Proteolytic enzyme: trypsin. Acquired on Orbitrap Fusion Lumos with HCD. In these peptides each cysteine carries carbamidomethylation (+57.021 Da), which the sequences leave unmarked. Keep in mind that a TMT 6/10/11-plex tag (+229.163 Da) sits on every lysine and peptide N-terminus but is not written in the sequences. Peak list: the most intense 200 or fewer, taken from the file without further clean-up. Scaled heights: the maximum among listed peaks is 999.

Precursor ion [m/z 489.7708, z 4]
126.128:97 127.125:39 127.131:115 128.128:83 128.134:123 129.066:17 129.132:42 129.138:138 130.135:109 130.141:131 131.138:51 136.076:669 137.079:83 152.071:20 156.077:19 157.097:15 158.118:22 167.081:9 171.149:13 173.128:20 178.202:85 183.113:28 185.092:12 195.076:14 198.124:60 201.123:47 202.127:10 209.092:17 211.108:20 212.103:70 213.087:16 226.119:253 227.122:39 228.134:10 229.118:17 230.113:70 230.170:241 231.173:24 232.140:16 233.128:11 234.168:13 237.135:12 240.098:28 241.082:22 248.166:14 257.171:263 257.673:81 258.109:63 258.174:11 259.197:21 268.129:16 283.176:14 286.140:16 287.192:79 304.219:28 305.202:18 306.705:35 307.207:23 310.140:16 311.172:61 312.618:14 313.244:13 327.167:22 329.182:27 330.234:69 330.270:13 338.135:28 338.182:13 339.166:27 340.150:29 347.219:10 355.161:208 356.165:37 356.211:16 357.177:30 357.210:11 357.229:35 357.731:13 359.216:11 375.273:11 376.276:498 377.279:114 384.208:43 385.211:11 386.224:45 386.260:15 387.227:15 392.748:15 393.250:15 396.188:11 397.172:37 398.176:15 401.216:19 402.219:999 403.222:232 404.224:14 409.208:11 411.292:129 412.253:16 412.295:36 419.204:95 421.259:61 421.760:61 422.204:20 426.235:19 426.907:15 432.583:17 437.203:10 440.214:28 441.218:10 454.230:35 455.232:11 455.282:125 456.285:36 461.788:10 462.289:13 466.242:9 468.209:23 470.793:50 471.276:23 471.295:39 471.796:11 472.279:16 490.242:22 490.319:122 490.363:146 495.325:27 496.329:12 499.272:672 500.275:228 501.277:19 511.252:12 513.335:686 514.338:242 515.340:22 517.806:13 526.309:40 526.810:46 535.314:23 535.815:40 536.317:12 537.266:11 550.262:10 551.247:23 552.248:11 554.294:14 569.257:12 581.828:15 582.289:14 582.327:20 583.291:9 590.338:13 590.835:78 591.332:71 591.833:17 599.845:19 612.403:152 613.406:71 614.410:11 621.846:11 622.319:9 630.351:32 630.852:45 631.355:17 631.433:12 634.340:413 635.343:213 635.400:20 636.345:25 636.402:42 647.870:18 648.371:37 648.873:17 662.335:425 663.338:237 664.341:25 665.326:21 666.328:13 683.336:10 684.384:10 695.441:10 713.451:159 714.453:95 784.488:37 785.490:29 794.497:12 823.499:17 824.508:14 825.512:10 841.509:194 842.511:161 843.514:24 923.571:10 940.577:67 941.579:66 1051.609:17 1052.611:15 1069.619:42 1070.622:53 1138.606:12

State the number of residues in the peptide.
Residue count: 14.

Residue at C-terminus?
K, lysine.

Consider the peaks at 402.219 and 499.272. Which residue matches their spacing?
A residue mass of 97.053, that of proline (P), matches the observed gap of 97.053.

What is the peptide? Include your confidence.
GDPYPQEVGATVHK 99%

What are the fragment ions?
126.128 [reporter] | 127.125 [reporter] | 127.131 [reporter] | 128.128 [reporter] | 128.134 [reporter] | 129.066 [internal GA] | 129.132 [reporter] | 129.138 [reporter] | 130.135 [reporter] | 130.141 [reporter] | 131.138 [reporter] | 136.076 [immonium Y] | 137.079 [immonium Y iso1] | 157.097 [internal VG] | 173.128 [internal TV-CO] | 183.113 [internal TV-H2O] | 185.092 [internal DP-CO] | 198.124 [internal PQ-CO] | 201.123 [internal TV] | 202.127 [internal TV iso1] | 211.108 [internal EV-H2O] | 212.103 [internal GAT-H2O] | 213.087 [internal DP] | 226.119 [internal PQ] | 227.122 [internal PQ iso1] | 228.134 [internal VGA] | 229.118 [internal EV] | 230.113 [internal GAT] | 230.170 [tag ion] | 231.173 [tag ion iso1] | 237.135 [internal VH] | 240.098 [internal QE-H2O] | 257.171 [y2++] | 257.673 [y2++ iso1] | 258.109 [internal QE] | 258.174 [y2++ iso2] | 259.197 [a1] | 268.129 [internal EVG-H2O] | 286.140 [internal EVG] | 287.192 [b1] | 306.705 [y3++] | 307.207 [y3++ iso1] | 329.182 [internal VGAT] | 338.182 [internal TVH] | 339.166 [internal QEV-H2O] | 355.161 [internal PQE] | 356.165 [internal PQE iso1] | 357.177 [internal QEV] | 357.210 [y8+++] | 357.229 [y4++] | 357.731 [y4++ iso1] | 376.276 [y1] | 377.279 [y1 iso1] | 384.208 [b2-H2O] | 385.211 [b2-H2O iso1] | 392.748 [y5++] | 393.250 [y5++ iso1] | 402.219 [b2] | 403.222 [b2 iso1] | 404.224 [b2 iso2] | 412.253 [y6-H2O++] | 421.259 [y6++] | 421.760 [y6++ iso1] | 454.230 [internal PQEV] | 455.232 [internal PQEV iso1] | 461.788 [y7-H2O++] | 470.793 [y7++] | 471.276 [a3] | 471.295 [y7++ iso1] | 471.796 [y7++ iso2] | 495.325 [y2-H2O] | 496.329 [y2-H2O iso1] | 499.272 [b3] | 500.275 [b3 iso1] | 501.277 [b3 iso2] | 511.252 [internal PQEVG] | 513.335 [y2] | 514.338 [y2 iso1] | 515.340 [y2 iso2] | 526.309 [y8-H2O++] | 526.810 [y8-H2O++ iso1] | 535.314 [y8++] | 582.289 [internal PQEVGA] | 583.291 [internal PQEVGA iso1] | 590.338 [y9-H2O++] | 590.835 [y9-NH3++] | 591.332 [y9-NH3++ iso1] | 591.833 [y9-NH3++ iso2] | 612.403 [y3] | 613.406 [y3 iso1] | 614.410 [y3 iso2] | 634.340 [a4] | 635.343 [a4 iso1] | 636.345 [a4 iso2] | 647.870 [y10++] | 662.335 [b4] | 663.338 [b4 iso1] | 664.341 [b4 iso2] | 695.441 [y4-H2O] | 713.451 [y4] | 714.453 [y4 iso1] | 784.488 [y5] | 785.490 [y5 iso1] | 823.499 [y6-H2O] | 824.508 [y6-H2O iso1] | 825.512 [y6-H2O iso2] | 841.509 [y6] | 842.511 [y6 iso1] | 843.514 [y6 iso2] | 940.577 [y7] | 941.579 [y7 iso1] | 1051.609 [y8-H2O] | 1052.611 [y8-H2O iso1] | 1069.619 [y8] | 1070.622 [y8 iso1]

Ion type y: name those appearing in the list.
y1, y2, y3, y4, y5, y6, y7, y8 and y10.

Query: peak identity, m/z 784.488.
That peak, m/z 784.488, is y5: the last 5 residues (ATVHK), charge 1+.

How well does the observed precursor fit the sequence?
Theoretical m/z 489.7702; mass error +1.2 ppm.